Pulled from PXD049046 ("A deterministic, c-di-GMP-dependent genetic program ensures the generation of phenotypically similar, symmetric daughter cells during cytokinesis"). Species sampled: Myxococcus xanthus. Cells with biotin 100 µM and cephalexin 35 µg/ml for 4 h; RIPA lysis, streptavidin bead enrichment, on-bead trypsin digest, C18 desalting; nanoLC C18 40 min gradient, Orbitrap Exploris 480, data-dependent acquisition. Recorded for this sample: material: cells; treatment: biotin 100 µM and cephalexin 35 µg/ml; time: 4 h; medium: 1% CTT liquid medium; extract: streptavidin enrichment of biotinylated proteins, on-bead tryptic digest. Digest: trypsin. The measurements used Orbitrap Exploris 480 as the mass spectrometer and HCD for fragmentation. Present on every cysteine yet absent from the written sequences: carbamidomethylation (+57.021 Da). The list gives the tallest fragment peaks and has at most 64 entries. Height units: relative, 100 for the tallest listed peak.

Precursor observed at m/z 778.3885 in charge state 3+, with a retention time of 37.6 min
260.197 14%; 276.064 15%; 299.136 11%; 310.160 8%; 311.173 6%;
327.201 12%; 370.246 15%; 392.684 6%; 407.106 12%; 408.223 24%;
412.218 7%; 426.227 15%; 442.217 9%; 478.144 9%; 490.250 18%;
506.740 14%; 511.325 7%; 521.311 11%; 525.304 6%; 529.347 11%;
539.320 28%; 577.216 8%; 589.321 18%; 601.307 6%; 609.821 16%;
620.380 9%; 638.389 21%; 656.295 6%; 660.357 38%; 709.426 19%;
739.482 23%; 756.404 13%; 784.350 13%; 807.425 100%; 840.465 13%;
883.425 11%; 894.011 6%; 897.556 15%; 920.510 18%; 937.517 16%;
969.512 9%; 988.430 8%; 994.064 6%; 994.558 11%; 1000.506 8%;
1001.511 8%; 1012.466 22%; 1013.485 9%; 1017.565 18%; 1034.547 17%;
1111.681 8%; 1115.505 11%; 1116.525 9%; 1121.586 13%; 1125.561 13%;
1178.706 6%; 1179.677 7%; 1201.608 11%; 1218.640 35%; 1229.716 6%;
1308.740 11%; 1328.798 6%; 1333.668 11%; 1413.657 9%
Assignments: 260.197 is y2 | 276.064 is internal CD | 299.136 is internal PSN | 407.106 is internal MCD | 408.223 is b5-H2O | 412.218 is internal PSNI | 478.144 is internal AMCD | 490.250 is y4 | 511.325 is a6 | 521.311 is b6-H2O | 539.320 is b6 | 589.321 is y5 | 601.307 is y11-NH3(2+) | 609.821 is y11(2+) | 620.380 is b7-H2O | 638.389 is b7 | 660.357 is y6 | 709.426 is b8 | 807.425 is y7 | 840.465 is b9 | 920.510 is y8 | 1000.506 is b10 | 1001.511 is b10 13C | 1034.547 is y9 | 1121.586 is y10 | 1201.608 is y11-NH3 | 1218.640 is y11 | 1333.668 is y12 | 1413.657 is b14
Putative peptide: AGPSLIVAMCDPSNIFAVDDLK
Estimated confidence: 0.99
Modified residues: only the fixed ones
Formula: C102H165N25O33S2
Calculated monoisotopic mass: 2332.1443 Da
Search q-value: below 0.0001
Source protein: Type IV pilus assembly ATPase PilB (pilB, Q1D098)
Position in protein: 93-114
Observed mass: 2332.144 Da